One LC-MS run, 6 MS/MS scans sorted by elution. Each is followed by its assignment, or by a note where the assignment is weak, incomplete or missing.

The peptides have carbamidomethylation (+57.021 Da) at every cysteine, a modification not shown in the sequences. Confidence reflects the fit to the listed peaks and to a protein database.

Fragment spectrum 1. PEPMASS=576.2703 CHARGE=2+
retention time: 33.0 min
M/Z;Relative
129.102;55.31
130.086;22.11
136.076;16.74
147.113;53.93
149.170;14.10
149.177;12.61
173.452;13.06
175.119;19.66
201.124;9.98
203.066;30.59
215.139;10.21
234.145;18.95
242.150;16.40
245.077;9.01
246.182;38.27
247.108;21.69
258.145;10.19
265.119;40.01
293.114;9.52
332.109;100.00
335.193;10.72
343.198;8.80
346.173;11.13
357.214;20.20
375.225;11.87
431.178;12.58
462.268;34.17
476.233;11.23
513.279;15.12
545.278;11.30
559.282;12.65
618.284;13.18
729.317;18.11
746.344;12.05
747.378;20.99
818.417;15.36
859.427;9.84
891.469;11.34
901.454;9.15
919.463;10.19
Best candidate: EYLQENNNK
Estimated confidence: high
Alternatives: none found
Mods: none; Calculated mass: 1150.5255 Da; Intensity explained: 31%; Bonds covered: 4 of 8; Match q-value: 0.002; Taxon: Fusobacterium nucleatum
Annotated peaks:
  129.102 y1-H2O
  147.113 y1
  265.119 a2
  130.086 y1-NH3
  729.317 y6-NH3
  136.076 immonium Y
  618.284 y5
  746.344 y6
  859.427 y7
  293.114 b2
Looks chimeric with: YRGIQEATSK [z=2] - y2 234.145, y3 335.193, b6 747.378, b7 818.417, b8 919.463

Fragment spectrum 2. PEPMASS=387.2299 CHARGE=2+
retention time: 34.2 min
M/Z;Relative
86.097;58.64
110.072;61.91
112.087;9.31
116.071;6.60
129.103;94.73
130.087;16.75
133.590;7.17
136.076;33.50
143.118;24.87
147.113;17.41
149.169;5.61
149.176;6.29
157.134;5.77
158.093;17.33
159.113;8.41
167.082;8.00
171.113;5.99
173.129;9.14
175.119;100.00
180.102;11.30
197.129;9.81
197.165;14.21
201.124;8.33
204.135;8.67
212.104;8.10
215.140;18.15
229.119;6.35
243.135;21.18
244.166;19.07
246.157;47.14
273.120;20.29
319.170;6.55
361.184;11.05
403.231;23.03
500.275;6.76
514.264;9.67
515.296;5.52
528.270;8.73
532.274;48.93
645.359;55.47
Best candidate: LKEGQAK
Estimated confidence: moderate
Alternatives: none found
Annotated peaks:
  129.103 y1-H2O
  86.097 immonium L/I
  532.274 y5
  403.231 y4
  147.113 y1
  130.087 y1-NH3
  514.264 y5-H2O
  201.124 y2-NH3

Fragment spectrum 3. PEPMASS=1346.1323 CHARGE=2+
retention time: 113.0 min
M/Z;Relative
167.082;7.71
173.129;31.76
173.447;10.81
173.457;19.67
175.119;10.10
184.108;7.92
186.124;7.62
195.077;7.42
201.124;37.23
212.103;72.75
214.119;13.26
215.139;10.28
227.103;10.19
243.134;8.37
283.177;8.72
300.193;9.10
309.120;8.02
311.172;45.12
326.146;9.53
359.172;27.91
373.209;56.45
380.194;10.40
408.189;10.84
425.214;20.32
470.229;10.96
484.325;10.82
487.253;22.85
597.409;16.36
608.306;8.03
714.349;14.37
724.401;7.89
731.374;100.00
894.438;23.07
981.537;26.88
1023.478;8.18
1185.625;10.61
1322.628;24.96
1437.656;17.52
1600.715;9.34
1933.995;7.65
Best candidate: SIVNPNVFGYYDGLEEYPFNPEK
Estimated confidence: very high
Alternatives: none found
Mods: none; Calculated mass: 2690.2540 Da; Intensity explained: 79%; Bonds covered: 11 of 22; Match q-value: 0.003; Taxon: Fusobacterium nucleatum
Annotated peaks:
  731.374 y6
  212.103 internal-NP
  373.209 y3
  311.172 internal-VNP
  201.124 b2
  173.129 a2
  359.172 internal-PFN
  1322.628 y11
  894.438 y7
  487.253 y4
  425.214 internal-VNPN
  1437.656 y12
  714.349 y6-NH3
  214.119 internal-VN
  470.229 y4-NH3
  215.139 internal-LE-CO
  227.103 internal-PE
  326.146 internal-NPN
  1600.715 y13
  300.193 b3
  243.134 internal-LE
  1023.478 y8
  608.306 b6-NH3
  184.108 internal-NP-CO
  724.401 b7
  186.124 internal-VN-CO

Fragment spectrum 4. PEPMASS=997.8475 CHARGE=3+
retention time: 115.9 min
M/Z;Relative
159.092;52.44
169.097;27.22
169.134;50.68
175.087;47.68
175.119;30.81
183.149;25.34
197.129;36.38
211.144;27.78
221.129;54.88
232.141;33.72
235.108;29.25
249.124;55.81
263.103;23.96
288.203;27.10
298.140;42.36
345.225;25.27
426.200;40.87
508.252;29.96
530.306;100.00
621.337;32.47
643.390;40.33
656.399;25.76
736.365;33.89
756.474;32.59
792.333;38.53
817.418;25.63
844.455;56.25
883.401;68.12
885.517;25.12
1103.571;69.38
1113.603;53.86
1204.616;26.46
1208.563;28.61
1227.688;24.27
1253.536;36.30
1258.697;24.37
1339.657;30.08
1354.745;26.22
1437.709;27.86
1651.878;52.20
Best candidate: unknown
Seems to contain ions of: HQEIIDM(ox)IETLPAEQLNNELIGQLGR [z=3] - y1 175.119, y2 232.141, y3 345.225, b4 508.252, y5 530.306, b5 621.337, y6 643.390, b6 736.365, y7 756.474, b7 883.401, y8 885.517, y10 1113.603, b11 1339.657, y12 1354.745, y15 1651.878

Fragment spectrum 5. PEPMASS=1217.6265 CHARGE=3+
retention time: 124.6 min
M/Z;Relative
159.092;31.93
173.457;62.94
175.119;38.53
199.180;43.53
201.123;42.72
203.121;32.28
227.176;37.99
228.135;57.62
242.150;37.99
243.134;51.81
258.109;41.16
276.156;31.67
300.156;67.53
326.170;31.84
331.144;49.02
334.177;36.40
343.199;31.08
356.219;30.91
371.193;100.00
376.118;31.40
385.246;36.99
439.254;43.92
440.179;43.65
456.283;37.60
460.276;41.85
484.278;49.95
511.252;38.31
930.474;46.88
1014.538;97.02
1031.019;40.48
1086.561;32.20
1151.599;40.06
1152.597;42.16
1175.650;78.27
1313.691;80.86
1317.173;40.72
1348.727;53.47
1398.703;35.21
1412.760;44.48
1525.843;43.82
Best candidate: IAGELLEEYGASFVISGEVLGQRPMSQNSQALEK
Estimated confidence: low
Alternatives: none found
Annotated peaks:
  371.193 b4
  484.278 b5
  460.276 y4
  1317.173 y25(2+)
  242.150 b3
  456.283 a5
  1398.703 y26(2+)
  1086.561 y20(2+)
  276.156 y2
  343.199 a4

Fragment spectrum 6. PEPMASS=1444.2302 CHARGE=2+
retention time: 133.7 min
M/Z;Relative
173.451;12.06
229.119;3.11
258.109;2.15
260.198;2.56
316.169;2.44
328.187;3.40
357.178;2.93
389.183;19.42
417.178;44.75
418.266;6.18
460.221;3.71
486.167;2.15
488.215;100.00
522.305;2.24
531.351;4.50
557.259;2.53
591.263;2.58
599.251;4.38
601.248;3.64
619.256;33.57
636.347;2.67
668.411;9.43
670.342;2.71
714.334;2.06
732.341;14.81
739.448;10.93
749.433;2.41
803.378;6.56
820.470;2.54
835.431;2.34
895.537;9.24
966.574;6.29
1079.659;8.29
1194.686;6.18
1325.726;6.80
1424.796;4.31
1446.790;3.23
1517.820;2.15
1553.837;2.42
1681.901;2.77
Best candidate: (pyro)-QTGFAMLATNSVQEVM(ox)DLGGVAHLSALK
Estimated confidence: high
Alternatives: none found
Mods: cyclisation to pyroglutamate on the N-terminus and oxidation on M16; Calculated mass: 2886.4256 Da; Intensity explained: 78%; Bonds covered: 11 of 27; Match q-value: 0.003; Taxon: Fusobacterium nucleatum
Annotated peaks:
  488.215 b5
  417.178 b4
  619.256 b6
  389.183 a4
  732.341 b7
  739.448 y7
  668.411 y6
  895.537 y9
  803.378 b8
  418.266 y4
  531.351 y5
  460.221 a5
  601.248 b6-H2O
  229.119 internal-EV
  357.178 internal-VQE
  591.263 a6
  260.198 y2
  316.169 internal-AML
  258.109 internal-QE
  714.334 b7-H2O

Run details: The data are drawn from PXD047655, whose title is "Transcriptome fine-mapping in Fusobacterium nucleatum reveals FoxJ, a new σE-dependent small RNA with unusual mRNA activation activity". The sample derives from Fusobacterium nucleatum subsp. nucleatum ATCC 23726. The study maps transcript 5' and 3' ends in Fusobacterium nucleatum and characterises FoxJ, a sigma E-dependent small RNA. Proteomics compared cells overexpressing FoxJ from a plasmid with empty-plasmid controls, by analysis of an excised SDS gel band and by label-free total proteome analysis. Gel band excision with in-gel trypsin digestion, or reduction/alkylation, acetone precipitation, Lys-C/trypsin digestion of total protein; nanoLC-MS/MS on Orbitrap Fusion ETD with EASY-nLC 1000; MaxQuant label-free quantification. Conditions of this sample: strain: ATCC 23726; material: cells; genome: NZ_CP028109.1. Digestion enzyme: trypsin. MS instrument: Orbitrap Fusion | fragmentation: HCD.